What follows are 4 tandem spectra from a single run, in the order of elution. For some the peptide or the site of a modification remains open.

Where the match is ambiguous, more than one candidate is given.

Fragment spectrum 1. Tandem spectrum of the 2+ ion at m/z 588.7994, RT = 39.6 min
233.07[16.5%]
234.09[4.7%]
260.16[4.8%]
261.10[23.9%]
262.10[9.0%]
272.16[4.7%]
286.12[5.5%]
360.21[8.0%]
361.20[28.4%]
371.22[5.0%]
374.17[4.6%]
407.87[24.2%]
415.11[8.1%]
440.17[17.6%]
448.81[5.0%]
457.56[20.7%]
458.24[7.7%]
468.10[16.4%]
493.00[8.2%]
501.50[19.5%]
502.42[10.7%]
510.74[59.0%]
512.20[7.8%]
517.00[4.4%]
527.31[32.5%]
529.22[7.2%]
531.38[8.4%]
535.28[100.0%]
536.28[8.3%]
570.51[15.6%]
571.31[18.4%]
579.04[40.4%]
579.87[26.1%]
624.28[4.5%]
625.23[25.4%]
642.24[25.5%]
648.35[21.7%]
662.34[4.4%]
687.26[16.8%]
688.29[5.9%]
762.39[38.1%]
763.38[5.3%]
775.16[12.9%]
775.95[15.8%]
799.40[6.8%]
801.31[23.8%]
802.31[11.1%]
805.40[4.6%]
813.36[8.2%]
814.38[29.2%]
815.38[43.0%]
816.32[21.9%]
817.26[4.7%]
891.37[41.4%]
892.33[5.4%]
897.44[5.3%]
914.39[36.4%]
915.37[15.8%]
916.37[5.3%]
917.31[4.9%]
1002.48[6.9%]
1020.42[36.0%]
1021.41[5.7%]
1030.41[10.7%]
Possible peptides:
* IFLNGEDNPR via the M+2 peak [99%]
Bond coverage: 5 of 9
Fragment matches: {"p-H2O++": 579.04, "y8": 914.39, "b5-H2O": 527.31, "b2": 261.10, "y7": 801.31, "y6": 687.26, "a2": 233.07, "y8 isotope": 915.37, "y7 isotope": 802.31, "y9++": 531.38, "y6 isotope": 688.29, "y8-NH3": 897.44, "y2": 272.16, "b3": 374.17}

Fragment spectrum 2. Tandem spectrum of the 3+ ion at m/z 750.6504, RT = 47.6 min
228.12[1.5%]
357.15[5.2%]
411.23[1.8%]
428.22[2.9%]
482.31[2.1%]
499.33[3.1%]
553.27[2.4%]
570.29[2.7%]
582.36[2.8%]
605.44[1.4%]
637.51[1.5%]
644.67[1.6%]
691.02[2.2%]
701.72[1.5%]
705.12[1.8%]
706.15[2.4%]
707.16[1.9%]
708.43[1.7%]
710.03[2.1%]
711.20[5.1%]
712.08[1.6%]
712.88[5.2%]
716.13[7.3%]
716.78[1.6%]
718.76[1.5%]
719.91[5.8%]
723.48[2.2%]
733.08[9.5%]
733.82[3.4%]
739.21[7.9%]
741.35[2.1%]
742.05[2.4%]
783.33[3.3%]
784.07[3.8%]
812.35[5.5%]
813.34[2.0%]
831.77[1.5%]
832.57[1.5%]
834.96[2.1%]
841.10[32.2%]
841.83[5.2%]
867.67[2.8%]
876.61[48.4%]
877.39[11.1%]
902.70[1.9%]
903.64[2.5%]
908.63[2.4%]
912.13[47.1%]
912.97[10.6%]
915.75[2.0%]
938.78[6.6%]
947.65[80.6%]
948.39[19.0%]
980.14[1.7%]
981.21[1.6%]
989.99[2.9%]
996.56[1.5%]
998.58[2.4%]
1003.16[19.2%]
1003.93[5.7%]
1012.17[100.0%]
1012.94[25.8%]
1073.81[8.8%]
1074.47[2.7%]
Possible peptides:
* NLEAAAN(+0.98)GEHDEWTEM(+15.99)YPR [75%]
Fragment matches: {"y17++": 1012.17, "y16++": 947.65, "y14++": 876.61, "y15++": 912.13, "y13++": 841.10, "y17-H2O++": 1003.16, "b13++": 719.91, "y6": 812.35, "b3": 357.15, "y5": 711.20, "y12++": 783.33, "b5": 499.33, "b17++": 989.99, "b4": 428.22, "y4": 582.36, "b6": 570.29, "y7": 998.58, "b16++": 908.63, "b15++": 834.96, "y6 isotope": 813.34, "y5 isotope": 712.08}

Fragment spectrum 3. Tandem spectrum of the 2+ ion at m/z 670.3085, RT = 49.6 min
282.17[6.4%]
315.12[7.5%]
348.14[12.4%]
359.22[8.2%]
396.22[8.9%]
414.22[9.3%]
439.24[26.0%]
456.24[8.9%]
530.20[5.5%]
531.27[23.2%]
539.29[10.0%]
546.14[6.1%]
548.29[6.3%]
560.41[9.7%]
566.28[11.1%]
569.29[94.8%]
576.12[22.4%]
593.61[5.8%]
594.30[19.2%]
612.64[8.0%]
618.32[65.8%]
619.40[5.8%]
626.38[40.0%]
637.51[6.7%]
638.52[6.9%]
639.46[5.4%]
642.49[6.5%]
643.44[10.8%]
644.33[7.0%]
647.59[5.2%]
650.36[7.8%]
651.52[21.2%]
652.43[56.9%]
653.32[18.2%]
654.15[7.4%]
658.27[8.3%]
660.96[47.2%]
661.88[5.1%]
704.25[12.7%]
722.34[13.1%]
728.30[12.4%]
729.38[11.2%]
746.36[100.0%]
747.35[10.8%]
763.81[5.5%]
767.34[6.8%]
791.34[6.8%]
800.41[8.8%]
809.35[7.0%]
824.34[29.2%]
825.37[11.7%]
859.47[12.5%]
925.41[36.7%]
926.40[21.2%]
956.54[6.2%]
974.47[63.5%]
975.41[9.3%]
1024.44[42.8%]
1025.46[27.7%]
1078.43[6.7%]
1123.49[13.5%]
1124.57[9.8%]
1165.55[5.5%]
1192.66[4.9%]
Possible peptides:
* DSYN(+0.98)LQSGDALR [99%]
Bond coverage: 8 of 11
Fragment matches: {"y7": 746.36, "y10++": 569.29, "y6": 618.32, "y9": 974.47, "p-H2O++": 660.96, "y5": 531.27, "b5": 594.30, "b6": 722.34, "b6-H2O": 704.25, "y8": 859.47, "b3-H2O": 348.14, "a5": 566.28, "y7 isotope": 747.35, "y10-H2O++": 560.41, "y9 isotope": 975.41, "y4-H2O": 456.24, "y3": 359.22, "b7": 809.35, "b7-H2O": 791.34, "y9-H2O": 956.54, "y6 isotope": 619.40, "b11": 1165.55}

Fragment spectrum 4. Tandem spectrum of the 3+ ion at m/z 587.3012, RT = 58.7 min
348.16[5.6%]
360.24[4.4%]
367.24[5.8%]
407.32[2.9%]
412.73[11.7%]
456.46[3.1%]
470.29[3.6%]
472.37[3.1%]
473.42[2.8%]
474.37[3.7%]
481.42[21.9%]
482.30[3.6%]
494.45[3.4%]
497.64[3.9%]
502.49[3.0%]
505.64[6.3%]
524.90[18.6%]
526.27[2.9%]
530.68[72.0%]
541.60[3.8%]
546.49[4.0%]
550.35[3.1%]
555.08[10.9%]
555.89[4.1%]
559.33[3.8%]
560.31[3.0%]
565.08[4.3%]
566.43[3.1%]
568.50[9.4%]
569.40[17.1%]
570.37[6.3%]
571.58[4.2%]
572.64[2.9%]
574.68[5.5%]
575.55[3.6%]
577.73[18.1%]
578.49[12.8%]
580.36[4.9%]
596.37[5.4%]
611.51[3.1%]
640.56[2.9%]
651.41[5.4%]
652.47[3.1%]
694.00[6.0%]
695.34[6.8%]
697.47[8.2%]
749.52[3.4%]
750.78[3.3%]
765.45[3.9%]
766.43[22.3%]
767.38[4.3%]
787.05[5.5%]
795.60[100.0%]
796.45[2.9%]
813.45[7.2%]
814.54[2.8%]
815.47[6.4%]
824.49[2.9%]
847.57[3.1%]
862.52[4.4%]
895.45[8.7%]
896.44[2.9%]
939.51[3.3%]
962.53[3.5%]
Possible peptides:
* AVPVN(+0.98)GLNVEDAVNYGK [95%]
Bond coverage: 6 of 16
Fragment matches: {"y15++": 795.60, "y7 or b8": 766.43, "y4": 481.42, "y10++": 555.08, "y8": 895.45, "y13++ or b14++": 697.47, "y6": 651.41, "y5": 580.36, "y8 isotope": 896.44}

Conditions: Proteins were cut into peptides with trypsin. Measured on LTQ Orbitrap Velos (CID). MS2 resolution: low (0.5 m/z tolerance).